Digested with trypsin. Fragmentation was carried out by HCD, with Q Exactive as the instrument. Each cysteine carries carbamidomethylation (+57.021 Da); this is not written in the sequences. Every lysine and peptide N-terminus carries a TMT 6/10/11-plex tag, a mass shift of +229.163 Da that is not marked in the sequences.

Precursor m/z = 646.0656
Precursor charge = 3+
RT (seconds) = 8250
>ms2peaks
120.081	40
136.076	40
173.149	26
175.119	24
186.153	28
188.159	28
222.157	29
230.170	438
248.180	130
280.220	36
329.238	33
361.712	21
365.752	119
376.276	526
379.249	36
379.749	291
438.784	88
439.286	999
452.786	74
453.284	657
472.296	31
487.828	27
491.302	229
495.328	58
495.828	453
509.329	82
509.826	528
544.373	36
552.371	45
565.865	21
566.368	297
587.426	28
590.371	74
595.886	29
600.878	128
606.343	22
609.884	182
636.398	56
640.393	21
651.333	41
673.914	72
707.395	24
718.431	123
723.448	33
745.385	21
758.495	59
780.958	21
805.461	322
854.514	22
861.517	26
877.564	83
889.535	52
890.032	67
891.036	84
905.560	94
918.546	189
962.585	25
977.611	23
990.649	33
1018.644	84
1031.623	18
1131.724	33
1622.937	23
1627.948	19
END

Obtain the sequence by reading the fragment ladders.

Precursor m/z = 646.0656, charge = 3+, neutral mass = 1935.175 Da.

Reading from the C-terminal end, the y series starts at water plus a proton (19.018):
y1 376.276: +357.258 = K(+229.16)
y2 491.302: +115.026 = D
y3 590.371: +99.069 = V
y? 718.431: +128.060 = a gap (could be Q, or A + G, in either order)
y? 805.461: +87.030 = S
y? 918.546: +113.085 = L/I
y? 1031.623: +113.077 = L/I
Whole peptide (MH+) minus the last y ion: 904.56 = a gap that this step does not resolve

The b series is read from the N-terminus and starts from a proton (1.007):
b1 587.426: +586.419 = K(+229.16) with the terminal +229.16
b3 758.495: +171.069 = a gap (could be G + N, in either order)
b4 905.560: +147.065 = F
b5 1018.644: +113.084 = L/I
b6 1131.724: +113.080 = L/I

That gives K<gap 171.069>FLLS<gap 128.060>VDK; these steps do not settle the rest. Mass does not tell L from I, so L stands for either.

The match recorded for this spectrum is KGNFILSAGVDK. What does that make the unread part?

171.069 = GN (calculated 171.064)
128.060 = AG (calculated 128.059)
Whole peptide: calculated 1935.176 Da, measured 1935.175.

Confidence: almost certain, 99%
Peak labels:
y1 376.28
y2 491.30
y3 590.37
y5 718.43
y6 805.46
y7 918.55
y8 1031.62
b1 587.43
b3 758.50
b3++ 379.75
b4 905.56
b4++ 453.28
b5 1018.64
b5++ 509.83
b6 1131.72
b6++ 566.37
b7++ 609.88
b9++ 673.91
b10++ 723.45
b11++ 780.96
b7-H2O++ 600.88
b8-H2O++ 636.40
a4 877.56
a5 990.65
parent-NH3+++ 640.39
imm F 120.08
cleaved tag 230.17